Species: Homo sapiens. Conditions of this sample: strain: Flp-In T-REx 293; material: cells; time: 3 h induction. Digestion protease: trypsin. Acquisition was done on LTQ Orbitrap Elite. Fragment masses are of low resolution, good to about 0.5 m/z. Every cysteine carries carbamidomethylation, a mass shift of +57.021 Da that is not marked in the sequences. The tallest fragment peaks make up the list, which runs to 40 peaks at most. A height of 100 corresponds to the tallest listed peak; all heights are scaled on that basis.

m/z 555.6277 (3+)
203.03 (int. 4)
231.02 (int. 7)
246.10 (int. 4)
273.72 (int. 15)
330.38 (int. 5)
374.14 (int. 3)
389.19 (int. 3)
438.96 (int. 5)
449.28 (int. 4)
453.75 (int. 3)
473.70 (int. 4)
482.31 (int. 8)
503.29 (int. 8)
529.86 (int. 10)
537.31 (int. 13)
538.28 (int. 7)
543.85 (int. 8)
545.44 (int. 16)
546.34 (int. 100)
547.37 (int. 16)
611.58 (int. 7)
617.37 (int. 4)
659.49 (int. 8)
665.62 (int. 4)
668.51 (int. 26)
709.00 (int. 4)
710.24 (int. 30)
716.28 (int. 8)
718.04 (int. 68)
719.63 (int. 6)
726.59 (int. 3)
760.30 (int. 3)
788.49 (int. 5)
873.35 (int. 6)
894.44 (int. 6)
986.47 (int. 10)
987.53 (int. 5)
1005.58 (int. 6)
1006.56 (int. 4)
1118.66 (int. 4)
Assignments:
ion	m/z
y3	389.19
y5	617.37
y6	716.28
y9++	529.86
y10++	611.58
y11++	668.51
y12++	718.04
b2	231.02
y11-H2O++	659.49
y12-H2O++	709.00
a2	203.03
Best candidate: TEVNYTQLVDLHAR(+6.02) (prob. 99%)
Modifications: a heavy SILAC label on R14
Mass error: -0.7 ppm
Explained intensity: 32%
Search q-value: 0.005
Taxon: Homo sapiens
Measured neutral mass: 1663.861 Da